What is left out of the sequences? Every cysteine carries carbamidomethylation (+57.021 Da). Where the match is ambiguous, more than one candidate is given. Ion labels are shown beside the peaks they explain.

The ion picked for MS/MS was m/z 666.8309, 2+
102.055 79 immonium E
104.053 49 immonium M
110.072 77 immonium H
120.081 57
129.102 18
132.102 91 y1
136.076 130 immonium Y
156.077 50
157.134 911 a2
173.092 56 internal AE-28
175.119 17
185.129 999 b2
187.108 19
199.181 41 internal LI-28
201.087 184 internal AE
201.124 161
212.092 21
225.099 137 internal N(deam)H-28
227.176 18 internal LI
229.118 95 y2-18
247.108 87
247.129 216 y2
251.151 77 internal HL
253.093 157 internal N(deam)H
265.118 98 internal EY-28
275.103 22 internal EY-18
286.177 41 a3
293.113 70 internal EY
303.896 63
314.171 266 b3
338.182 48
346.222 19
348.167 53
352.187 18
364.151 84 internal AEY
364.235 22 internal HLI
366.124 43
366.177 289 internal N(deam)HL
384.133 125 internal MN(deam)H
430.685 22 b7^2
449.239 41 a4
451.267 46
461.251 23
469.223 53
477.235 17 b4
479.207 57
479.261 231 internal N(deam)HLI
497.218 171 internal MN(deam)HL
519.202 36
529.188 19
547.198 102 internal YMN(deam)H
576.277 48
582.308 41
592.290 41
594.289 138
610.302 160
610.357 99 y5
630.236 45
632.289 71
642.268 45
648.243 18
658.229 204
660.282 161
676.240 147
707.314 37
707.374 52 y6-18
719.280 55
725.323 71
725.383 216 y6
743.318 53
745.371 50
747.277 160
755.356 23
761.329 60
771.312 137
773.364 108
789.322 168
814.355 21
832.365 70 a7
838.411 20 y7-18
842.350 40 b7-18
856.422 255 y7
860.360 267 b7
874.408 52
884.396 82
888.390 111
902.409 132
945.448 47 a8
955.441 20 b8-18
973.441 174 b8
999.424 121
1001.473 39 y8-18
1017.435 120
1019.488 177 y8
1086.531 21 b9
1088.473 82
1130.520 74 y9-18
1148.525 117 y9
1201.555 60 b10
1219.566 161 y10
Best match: IAEYMN(deam)HLIDI (prob. 99%)
Modified residues: deamidation on N6; Elemental formula: C60H93N13O19S; Monoisotopic mass: 1331.6431 Da; Error: +3.1 ppm; Measured neutral mass: 1331.647 Da

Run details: The sample originates from Homo sapiens. Experimental condition: material: stimulated saliva; extract: LysC and trypsin digest; method: nano-LC C18 reversed phase, Q Exactive HF, top12 DDA HCD. Spectra were acquired by HCD fragmentation.